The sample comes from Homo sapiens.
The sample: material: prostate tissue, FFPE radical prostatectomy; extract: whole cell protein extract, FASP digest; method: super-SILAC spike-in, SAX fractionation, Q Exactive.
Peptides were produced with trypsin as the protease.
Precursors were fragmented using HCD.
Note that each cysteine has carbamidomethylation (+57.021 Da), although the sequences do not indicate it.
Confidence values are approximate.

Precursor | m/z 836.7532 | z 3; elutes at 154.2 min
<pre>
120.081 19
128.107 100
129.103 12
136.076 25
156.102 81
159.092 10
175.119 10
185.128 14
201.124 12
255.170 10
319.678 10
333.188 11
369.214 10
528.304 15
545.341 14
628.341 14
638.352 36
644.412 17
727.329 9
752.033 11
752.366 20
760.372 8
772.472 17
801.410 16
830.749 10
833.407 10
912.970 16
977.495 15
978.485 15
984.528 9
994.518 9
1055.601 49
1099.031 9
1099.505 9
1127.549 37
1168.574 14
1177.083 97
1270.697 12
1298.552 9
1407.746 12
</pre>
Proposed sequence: (ac)-IVGGWECEKHSQPWQVLVASR - 0.99
Calculated mass: 2507.2380 Da
Explained intensity: 73%
Source protein: Prostate-specific antigen (KLK3, P07288)
Protein's organism: Homo sapiens
Measured neutral mass: 2507.238 Da
Residues whose order the peaks leave open: C7-K9, S11-Q12, P13-W14, L17-V18, A19-S20
Annotation:
<pre>
120.081 19 [?]
128.107 100 [a1]
129.103 12 [?]
136.076 25 [?]
156.102 81 [b1]
159.092 10 [immonium W]
175.119 10 [y1]
185.128 14 [?]
201.124 12 [?]
255.170 10 [b2]
319.678 10 [?]
333.188 11 [y3]
369.214 10 [b4]
528.304 15 [y9(2+)]
545.341 14 [y5]
628.341 14 [?]
638.352 36 [?]
644.412 17 [y6]
727.329 9 [b12(2+)]
752.033 11 [y19(3+)]
752.366 20 [y19(3+)+i]
760.372 8 [?]
772.472 17 [y7]
801.410 16 [?]
830.749 10 [prec-18(3+)]
833.407 10 [?]
912.970 16 [y15(2+)]
977.495 15 [y16(2+)]
978.485 15 [?]
984.528 9 [?]
994.518 9 [?]
1055.601 49 [y9]
1099.031 9 [y18(2+)]
1099.505 9 [?]
1127.549 37 [y19(2+)]
1168.574 14 [y20-17(2+)]
1177.083 97 [y20(2+)]
1270.697 12 [y11]
1298.552 9 [?]
1407.746 12 [y12]
</pre>